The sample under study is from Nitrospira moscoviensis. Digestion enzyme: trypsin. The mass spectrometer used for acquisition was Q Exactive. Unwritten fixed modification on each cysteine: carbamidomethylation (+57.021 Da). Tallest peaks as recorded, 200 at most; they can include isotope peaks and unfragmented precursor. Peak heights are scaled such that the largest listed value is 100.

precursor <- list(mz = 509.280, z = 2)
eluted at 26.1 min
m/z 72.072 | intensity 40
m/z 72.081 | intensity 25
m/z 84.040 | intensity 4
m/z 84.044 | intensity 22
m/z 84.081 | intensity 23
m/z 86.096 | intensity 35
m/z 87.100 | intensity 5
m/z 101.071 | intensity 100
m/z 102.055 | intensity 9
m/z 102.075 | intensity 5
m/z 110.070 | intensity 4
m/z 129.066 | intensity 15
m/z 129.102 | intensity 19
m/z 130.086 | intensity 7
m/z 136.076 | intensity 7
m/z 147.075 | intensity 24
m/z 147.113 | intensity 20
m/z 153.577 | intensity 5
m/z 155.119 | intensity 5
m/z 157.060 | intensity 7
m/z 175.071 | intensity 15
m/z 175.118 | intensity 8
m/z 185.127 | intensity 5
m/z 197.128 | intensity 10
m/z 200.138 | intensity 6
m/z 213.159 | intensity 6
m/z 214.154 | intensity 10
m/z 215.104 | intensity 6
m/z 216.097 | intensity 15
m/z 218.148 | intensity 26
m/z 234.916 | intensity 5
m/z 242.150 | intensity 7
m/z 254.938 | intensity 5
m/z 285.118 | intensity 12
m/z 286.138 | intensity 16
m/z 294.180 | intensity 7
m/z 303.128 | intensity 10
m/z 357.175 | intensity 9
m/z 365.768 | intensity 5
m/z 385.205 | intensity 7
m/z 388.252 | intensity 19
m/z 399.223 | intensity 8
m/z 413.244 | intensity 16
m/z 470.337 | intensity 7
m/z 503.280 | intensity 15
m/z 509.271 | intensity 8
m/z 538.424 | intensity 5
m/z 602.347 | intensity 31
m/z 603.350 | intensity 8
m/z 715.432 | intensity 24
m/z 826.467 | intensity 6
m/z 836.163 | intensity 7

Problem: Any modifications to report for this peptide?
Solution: No.

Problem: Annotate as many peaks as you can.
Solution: 72.081 -> imm(V), 84.044 -> imm(Q-17), 84.081 -> imm(K-17), 86.096 -> imm(L/I), 87.100 -> imm(L/I)+i, 101.071 -> imm(Q), 102.075 -> imm(Q)+i, 129.102 -> y1-18, 130.086 -> y1-17, 147.075 -> a2, 147.113 -> y1, 157.060 -> b2-18, 175.071 -> b2, 200.138 -> y2-18, 213.159 -> internal-IV, 214.154 -> internal-QI-28, 215.104 -> internal-VD, 216.097 -> internal-SQ, 218.148 -> y2, 242.150 -> internal-QI, 285.118 -> b3-18, 286.138 -> internal-VDA, 303.128 -> b3, 357.175 -> internal-DAVA, 385.205 -> internal-VDAV, 388.252 -> y4, 399.223 -> internal-IVDA, 413.244 -> y8-18(2+), 503.280 -> y5, 602.347 -> y6, 603.350 -> y6+i, 715.432 -> y7, 826.467 -> y8-17

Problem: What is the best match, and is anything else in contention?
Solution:
#1 SSQIVDAVAK	0.99

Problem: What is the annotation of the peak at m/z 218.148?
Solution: m/z 218.148 corresponds to y2, i.e. the last 2 residues (AK), charge 1+.

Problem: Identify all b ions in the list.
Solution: b2 and b3.